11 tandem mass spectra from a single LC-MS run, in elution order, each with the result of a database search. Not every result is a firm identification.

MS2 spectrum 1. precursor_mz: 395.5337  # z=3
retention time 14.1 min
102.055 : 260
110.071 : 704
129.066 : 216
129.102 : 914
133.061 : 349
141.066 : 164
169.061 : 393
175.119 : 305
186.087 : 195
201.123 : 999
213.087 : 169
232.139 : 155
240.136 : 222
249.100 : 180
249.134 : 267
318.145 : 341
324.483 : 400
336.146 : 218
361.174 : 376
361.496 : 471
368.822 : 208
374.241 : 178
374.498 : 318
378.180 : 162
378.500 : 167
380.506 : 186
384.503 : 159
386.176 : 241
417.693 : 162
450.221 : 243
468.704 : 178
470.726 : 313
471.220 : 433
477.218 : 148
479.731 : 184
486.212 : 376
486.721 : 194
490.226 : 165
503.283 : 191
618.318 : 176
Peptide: KHEEGTEKLN (90%)
Modifications: none
Molecular formula: C49H81N15O19
Residues the ladder does not order: K1-T6, K8-L9
Identified fragments: 102.055 imm. E; 110.071 imm. H; 133.061 y1; 249.134 b2-NH3; 374.241 y3; 378.180 b3-NH3; 503.283 y4

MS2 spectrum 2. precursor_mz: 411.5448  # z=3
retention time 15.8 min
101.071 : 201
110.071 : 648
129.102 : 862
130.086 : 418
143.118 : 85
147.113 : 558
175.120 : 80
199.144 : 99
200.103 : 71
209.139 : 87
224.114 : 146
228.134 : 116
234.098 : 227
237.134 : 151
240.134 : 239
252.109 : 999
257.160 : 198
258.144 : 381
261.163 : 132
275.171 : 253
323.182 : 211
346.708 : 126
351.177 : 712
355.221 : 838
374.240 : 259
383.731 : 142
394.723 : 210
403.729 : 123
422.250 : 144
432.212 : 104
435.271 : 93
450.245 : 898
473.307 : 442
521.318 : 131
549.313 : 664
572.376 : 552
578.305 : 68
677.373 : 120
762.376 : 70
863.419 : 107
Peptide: AQAVTSDQEKR (65%); or TVKHPAYC[Carbamidomethyl]QK isolated at M+1 (5%)
Another sequence also explains some of the peaks.
Identified fragments under the best match: 101.071 imm. Q; 175.120 y1; 200.103 b2; 432.212 y7^2; 762.376 y6; 863.419 y7
Looks chimeric with: GGHVVVQK/2 at m/z 412.24, with 147.113 y1; 252.109 b3; 275.171 y2; 351.177 b4; 374.240 y3; 450.245 b5; 473.307 y4; 549.313 b6; 572.376 y5; 677.373 b7

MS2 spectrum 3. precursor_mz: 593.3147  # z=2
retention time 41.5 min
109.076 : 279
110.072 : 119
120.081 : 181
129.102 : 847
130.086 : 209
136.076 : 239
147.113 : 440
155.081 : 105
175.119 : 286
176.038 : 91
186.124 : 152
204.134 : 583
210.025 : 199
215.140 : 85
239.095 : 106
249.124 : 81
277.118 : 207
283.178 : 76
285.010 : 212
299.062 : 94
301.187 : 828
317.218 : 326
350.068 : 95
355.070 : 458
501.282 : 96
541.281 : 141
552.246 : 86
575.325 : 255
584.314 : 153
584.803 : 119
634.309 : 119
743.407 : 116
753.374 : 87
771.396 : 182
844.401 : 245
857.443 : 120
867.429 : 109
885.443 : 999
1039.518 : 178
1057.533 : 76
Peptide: ELDRGSLNPGK (90%)
Modifications: none
Molecular formula: C49H84N16O18
Residues the ladder does not order: E1-L7
Identified fragments: 129.102 y1-H2O; 130.086 y1-NH3; 147.113 y1; 155.081 int PG; 186.124 y2-H2O; 204.134 y2; 215.140 a2; 283.178 y3-H2O; 301.187 y3; 584.314 precursor-H2O^2; 584.803 precursor-NH3^2; 743.407 a7; 771.396 b7; 857.443 a8; 867.429 b8-H2O; 885.443 b8; 1039.518 b10

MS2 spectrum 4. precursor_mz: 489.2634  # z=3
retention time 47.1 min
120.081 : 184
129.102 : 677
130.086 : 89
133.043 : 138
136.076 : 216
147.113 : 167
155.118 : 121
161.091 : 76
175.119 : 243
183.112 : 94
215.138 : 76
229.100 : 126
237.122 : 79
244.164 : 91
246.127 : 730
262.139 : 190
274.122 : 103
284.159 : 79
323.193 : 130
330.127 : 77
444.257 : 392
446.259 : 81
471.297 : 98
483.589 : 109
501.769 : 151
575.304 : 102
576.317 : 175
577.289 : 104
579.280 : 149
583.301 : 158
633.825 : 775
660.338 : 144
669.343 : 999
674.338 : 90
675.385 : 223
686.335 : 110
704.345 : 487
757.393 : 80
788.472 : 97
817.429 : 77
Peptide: KATYDIEVNTRR (99%)
Modifications: none
Molecular formula: C62H104N20O21
Residues the ladder does not order: I6-E7, V8-R11
Identified fragments: 136.076 imm. Y; 175.119 y1; 183.112 b2-NH3; 284.159 b3-NH3; 323.193 y5^2; 444.257 y7^2; 483.589 precursor-NH3^3; 501.769 y8^2; 579.280 b5; 583.301 y9^2; 633.825 y10^2; 660.338 y11-H2O^2; 669.343 y11^2; 757.393 y6-NH3

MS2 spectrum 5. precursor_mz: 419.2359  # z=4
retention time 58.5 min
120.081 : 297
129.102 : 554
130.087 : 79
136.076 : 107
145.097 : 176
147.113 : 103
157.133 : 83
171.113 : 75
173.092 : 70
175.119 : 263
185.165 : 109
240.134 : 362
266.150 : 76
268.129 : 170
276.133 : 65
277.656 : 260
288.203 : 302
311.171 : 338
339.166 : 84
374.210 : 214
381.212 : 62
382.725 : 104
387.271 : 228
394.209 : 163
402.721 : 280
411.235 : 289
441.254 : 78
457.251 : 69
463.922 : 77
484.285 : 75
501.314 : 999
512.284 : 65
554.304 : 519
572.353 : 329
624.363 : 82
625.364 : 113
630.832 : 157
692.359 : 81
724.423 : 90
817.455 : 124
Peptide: TALKAEDKPQLFNAK (90%)
Modifications: none
Molecular formula: C75H124N20O23
Residues the ladder does not order: T1-A2, L3-K4, A5-K8, P9-L11, F12-A14
Identified fragments: 120.081 imm. F; 129.102 y1-H2O; 130.087 y1-NH3; 145.097 a2; 147.113 y1; 173.092 b2; 240.134 y4^2; 630.832 y11^2; 817.455 y7

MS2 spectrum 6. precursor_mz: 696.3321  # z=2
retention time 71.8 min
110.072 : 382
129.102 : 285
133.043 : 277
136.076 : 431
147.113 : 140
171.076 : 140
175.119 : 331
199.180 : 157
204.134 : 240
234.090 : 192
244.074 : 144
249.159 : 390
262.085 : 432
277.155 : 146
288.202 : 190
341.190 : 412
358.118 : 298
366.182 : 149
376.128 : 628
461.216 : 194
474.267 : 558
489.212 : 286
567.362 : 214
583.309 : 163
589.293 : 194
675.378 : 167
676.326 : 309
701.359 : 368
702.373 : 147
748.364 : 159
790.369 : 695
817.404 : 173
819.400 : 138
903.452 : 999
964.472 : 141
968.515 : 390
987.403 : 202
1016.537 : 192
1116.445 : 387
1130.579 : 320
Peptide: ANQNFDEIEGVR (90%)
Modifications: none
Molecular formula: C58H90N18O22
Residues the ladder does not order: A1-N4, E7-V11
Identified fragments: 175.119 y1; 702.373 y6; 817.404 y7; 964.472 y8

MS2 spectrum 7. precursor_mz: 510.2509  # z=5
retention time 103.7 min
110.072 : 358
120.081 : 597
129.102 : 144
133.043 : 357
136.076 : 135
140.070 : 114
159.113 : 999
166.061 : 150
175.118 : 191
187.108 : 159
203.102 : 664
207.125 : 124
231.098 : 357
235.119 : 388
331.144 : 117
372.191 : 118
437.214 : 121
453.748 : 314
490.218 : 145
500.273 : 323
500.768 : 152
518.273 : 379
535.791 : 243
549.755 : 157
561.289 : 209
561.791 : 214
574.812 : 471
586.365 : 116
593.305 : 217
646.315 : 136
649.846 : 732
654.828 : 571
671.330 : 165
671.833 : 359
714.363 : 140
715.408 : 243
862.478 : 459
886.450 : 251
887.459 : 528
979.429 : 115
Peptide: C[Carbamidomethyl]GIIHPGEDFLC[Carbamidomethyl]LEGKEFNRR (90%)
Modifications: carbamidomethylation on C1 and carbamidomethylation on C12
Molecular formula: C110H171N33O33S2
Residues the ladder does not order: C1-I3, I4-D9, F10-L11, G15-R20
Identified fragments: 110.072 imm. H; 120.081 imm. F; 133.043 a1; 175.118 y1; 331.144 b3; 453.748 y7^2; 490.218 b9^2; 518.273 y8^2; 574.812 y9^2; 646.315 y10-NH3^2; 654.828 y10^2; 979.429 b9

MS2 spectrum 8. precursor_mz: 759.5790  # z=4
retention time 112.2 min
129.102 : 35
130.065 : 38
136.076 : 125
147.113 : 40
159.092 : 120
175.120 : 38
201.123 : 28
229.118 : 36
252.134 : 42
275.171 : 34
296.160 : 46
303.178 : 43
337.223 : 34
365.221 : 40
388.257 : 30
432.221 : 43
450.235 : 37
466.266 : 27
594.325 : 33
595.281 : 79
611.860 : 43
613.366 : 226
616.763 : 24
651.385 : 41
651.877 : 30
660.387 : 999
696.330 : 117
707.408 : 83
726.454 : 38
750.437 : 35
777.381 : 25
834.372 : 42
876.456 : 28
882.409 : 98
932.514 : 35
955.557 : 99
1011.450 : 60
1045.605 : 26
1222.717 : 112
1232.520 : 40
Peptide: LDWDDRTTNDLEDSYGQEWTYEQR (90%)
Modifications: none
Molecular formula: C130H183N35O50
Residues the ladder does not order: L1-D2, W3-D10, L11-Q17
Identified fragments: 136.076 imm. Y; 159.092 imm. W; 175.120 y1; 201.123 a2; 229.118 b2; 303.178 y2; 432.221 y3; 595.281 y4; 616.763 b10^2; 696.330 y5; 882.409 y6; 1011.450 y7; 1232.520 b10

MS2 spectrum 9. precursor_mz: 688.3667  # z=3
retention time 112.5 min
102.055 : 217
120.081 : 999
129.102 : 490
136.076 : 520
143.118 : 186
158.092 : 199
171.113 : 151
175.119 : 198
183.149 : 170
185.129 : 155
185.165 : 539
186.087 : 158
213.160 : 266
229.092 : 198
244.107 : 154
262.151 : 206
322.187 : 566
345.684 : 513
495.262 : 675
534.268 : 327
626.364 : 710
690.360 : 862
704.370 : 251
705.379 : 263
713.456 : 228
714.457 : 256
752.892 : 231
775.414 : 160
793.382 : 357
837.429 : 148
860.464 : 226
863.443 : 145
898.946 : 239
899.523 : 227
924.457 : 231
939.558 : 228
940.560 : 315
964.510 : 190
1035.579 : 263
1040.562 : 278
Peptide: VIGDKVLGEEVSFPLTM[Oxidation]GR (90%)
Modifications: oxidation on M17
Molecular formula: C91H151N23O29S
Residues the ladder does not order: V1-I2, G3-E10, P14-G18
Identified fragments: 102.055 imm. E; 120.081 imm. F; 158.092 y1-NH3; 175.119 y1; 185.165 a2; 213.160 b2; 345.684 y6^2; 626.364 y6-CH4SO; 690.360 y6; 837.429 y7; 860.464 y8-CH4SO; 924.457 y8; 1040.562 b10

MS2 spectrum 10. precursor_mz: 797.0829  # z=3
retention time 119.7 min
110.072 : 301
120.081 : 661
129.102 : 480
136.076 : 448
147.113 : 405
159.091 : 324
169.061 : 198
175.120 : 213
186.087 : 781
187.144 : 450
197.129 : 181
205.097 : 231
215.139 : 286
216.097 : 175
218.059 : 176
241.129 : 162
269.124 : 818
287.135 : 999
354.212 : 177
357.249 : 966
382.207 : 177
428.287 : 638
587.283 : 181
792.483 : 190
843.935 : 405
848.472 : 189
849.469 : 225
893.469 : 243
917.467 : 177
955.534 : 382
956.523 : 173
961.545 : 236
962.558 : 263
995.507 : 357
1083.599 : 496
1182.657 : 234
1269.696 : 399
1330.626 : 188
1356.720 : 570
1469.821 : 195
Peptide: ANTLGFVGC[Carbamidomethyl]LSSVQYNHIAPLK (99%)
Modifications: carbamidomethylation on C9
Molecular formula: C107H169N29O31S
Residues the ladder does not order: A1-N2, G5-F6, G8-C9, Y15-I18, P20-L21
Identified fragments: 110.072 imm. H; 120.081 imm. F; 129.102 y1-H2O; 136.076 imm. Y; 147.113 y1; 169.061 b2-NH3; 186.087 b2; 187.144 int TL-CO; 197.129 int TL-H2O; 205.097 int GF; 215.139 int TL; 216.097 int NT; 218.059 int GC[Carbamidomethyl]; 269.124 b3-H2O; 287.135 b3; 357.249 y3; 382.207 b4-H2O; 428.287 y4; 587.283 b6-NH3; 843.935 y15^2; 893.469 y16^2; 955.534 y8; 995.507 y18^2; 1083.599 y9; 1182.657 y10; 1269.696 y11; 1356.720 y12; 1469.821 y13

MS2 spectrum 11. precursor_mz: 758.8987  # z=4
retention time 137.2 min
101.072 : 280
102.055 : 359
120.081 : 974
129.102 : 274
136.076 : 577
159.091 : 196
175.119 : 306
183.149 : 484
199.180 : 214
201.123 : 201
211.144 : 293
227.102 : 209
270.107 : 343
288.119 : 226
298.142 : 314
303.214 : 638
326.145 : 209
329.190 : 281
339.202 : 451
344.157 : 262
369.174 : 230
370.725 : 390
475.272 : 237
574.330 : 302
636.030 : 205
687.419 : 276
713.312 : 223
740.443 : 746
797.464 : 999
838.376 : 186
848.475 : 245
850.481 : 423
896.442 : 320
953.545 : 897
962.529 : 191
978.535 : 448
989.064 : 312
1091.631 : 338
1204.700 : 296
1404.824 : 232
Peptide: AGGSAPEAAGSAEAPLQYSLLLQYLVGDKR (90%)
Modifications: none
Molecular formula: C134H214N36O44
Residues the ladder does not order: A1-A5, P6-E13, P15-L16, Q17-Y18, S19-L20, G27-D28
Identified fragments: 101.072 a2; 102.055 imm. E; 136.076 imm. Y; 159.091 y4^3; 175.119 y1; 183.149 int PL-CO; 201.123 int SL; 211.144 int PL; 227.102 int PE; 270.107 int SAE-H2O; 288.119 int SAE; 298.142 int APE; 303.214 y2; 326.145 b5-H2O; 339.202 int PLQ; 344.157 b5; 369.174 int APEA; 574.330 y5; 636.030 y16^3; 687.419 y6; 838.376 b11-H2O; 848.475 y14^2; 850.481 y7; 953.545 y16^2; 978.535 y8; 989.064 y17^2; 1091.631 y9; 1204.700 y10; 1404.824 y12

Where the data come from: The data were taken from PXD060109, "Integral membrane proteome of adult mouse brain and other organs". The sample was obtained from Mus musculus. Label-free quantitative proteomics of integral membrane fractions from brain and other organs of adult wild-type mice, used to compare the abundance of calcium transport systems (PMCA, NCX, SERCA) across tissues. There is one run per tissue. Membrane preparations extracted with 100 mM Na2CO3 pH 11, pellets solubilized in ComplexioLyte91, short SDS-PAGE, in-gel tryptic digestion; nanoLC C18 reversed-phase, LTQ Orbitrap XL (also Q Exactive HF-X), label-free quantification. Digestion protease: trypsin.